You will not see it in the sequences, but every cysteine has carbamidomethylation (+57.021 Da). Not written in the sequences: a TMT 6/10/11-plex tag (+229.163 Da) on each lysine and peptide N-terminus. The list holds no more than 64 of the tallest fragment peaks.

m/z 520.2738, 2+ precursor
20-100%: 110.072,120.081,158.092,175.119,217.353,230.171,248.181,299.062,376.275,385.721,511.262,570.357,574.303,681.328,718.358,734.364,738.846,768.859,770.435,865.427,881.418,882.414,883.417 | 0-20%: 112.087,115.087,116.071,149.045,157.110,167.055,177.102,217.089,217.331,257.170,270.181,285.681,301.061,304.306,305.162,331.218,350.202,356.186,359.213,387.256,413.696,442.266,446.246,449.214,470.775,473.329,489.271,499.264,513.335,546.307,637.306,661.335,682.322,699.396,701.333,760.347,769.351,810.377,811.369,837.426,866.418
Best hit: ESQSGFR, fairly high
Mods: only the fixed ones; Formula: C41[13C]4H71N12[15N]O15; Calculated mass: 1038.5297 Da; Backbone bonds with an ion: 6 of 6; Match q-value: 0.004; Measured neutral mass: 1038.533 Da; Order not shown by the fragments: none
Assignments:
175.12: y1
681.33: y6
359.21: b1
446.25: b2
574.30: b3
661.34: b4
718.36: b5
865.43: b6
157.11: y1-H2O
158.09: y1-NH3
305.16: y2-NH3
449.21: y4-NH3
701.33: b5-NH3
331.22: a1
546.31: a3
837.43: a6
511.26: prec-H2O²⁺
112.09: imm R-NH3
120.08: imm F
230.17: cleaved tag

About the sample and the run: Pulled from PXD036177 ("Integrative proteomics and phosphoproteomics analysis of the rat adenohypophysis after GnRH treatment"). This sample is of Rattus norvegicus origin. Sample details: material: adenohypophysis; multiplexed conditions: negative control and GnRH (gonadorelin) treated. Proteolysis: trypsin. Fragmentation by HCD; spectra measured on Q Exactive HF.